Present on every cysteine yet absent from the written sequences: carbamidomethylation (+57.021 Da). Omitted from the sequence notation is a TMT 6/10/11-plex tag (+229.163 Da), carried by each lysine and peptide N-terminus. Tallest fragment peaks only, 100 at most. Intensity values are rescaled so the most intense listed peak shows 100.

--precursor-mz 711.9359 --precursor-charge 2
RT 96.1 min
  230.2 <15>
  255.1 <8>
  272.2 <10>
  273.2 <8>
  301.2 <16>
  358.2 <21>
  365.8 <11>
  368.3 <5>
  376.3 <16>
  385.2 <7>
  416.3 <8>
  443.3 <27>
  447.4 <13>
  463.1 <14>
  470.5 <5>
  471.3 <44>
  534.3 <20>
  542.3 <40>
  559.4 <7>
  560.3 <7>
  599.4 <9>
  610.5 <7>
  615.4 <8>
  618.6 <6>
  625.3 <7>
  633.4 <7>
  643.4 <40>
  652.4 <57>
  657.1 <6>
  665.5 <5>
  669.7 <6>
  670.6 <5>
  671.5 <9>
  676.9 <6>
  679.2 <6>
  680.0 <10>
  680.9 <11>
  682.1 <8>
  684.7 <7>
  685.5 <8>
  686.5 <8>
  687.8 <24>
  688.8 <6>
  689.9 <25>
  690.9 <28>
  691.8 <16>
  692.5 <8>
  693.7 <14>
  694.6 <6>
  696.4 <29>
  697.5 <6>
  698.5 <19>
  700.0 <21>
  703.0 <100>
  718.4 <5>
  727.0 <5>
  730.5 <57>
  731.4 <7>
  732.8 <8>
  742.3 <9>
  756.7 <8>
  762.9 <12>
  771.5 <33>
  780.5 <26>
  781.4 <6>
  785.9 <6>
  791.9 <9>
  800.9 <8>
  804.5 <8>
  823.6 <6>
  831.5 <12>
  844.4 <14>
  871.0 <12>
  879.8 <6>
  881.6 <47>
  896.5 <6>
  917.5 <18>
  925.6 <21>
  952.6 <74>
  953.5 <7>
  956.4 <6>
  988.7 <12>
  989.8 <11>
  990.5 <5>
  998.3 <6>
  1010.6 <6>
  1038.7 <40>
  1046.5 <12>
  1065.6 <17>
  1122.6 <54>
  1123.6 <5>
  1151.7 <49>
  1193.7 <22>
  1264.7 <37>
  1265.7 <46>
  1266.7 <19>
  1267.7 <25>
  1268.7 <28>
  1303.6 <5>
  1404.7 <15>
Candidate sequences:
#1 AGLATAGPGLLPR, probability 99%
PTMs: only the fixed ones
Precursor mass error: +1.1 ppm
Bond coverage: 9 of 12
Source protein: Trinucleotide repeat-containing gene 18 protein (TNRC18, O15417)
Precursor neutral mass: 1421.857 Da
Stretches of unproven order: A6-G7, P8-G9, P12-R13
Peak identities:
y2: 272.2
y3: 385.2
y6: 652.4
y8: 780.5
y9: 881.6
y10: 952.6
y11: 1065.6
y12: 1122.6
b1: 301.2
b2: 358.2
b3: 471.3
b4: 542.3
b5: 643.4
b7: 771.5
b9: 925.6
b10: 1038.7
b11: 1151.7
y2-NH3: 255.1
y3-NH3: 368.3
b5-H2O: 625.3
b6-H2O: 696.4
a3: 443.3
a5: 615.4
a10: 1010.6
p-H2O²⁺: 703.0
b6-H2O iso1: 697.5
y8 iso1: 781.4
y10 iso1: 953.5
y12 iso1: 1123.6

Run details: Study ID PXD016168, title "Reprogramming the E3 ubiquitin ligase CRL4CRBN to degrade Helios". Taxonomy: Homo sapiens. Experimental condition: run type: fraction series; strain: Jurkat; material: cells; health: T-cell acute lymphoblastic leukemia cell line; time: 4 hours; tmt channels: vehicle (DMSO) x3, ALV1 1 µM, ALV2 1 µM; fraction: 3. The protease here was trypsin. Instrument used: Orbitrap Fusion Lumos. Fragmentation used: CID. MS2 resolution: low (0.5 m/z tolerance).